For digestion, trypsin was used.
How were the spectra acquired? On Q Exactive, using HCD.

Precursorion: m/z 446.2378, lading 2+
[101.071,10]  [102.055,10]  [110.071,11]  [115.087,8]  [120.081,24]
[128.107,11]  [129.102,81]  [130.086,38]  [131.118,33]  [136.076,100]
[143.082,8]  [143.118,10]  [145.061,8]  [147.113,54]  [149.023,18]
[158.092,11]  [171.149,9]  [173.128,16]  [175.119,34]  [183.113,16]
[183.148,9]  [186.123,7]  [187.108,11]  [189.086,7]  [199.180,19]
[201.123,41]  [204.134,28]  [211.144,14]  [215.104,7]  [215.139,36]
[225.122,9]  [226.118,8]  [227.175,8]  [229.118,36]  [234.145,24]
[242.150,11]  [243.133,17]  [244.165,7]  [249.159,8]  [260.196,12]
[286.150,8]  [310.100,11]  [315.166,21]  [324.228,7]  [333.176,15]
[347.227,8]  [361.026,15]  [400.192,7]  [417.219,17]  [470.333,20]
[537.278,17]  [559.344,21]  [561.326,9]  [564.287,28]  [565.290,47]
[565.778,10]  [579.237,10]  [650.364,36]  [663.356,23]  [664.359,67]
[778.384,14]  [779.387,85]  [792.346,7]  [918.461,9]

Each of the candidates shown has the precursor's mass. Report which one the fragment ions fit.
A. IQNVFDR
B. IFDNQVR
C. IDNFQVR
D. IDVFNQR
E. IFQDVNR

D, IDVFNQR.

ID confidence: 0.99
Peak annotations:
* 101.071 = immonium Q
* 120.081 = immonium F
* 158.092 = y1-NH3
* 175.119 = y1
* 201.123 = a2
* 229.118 = b2
* 286.150 = y2-NH3
* 400.192 = y3-NH3
* 417.219 = y3
* 564.287 = y4
* 663.356 = y5
* 778.384 = y6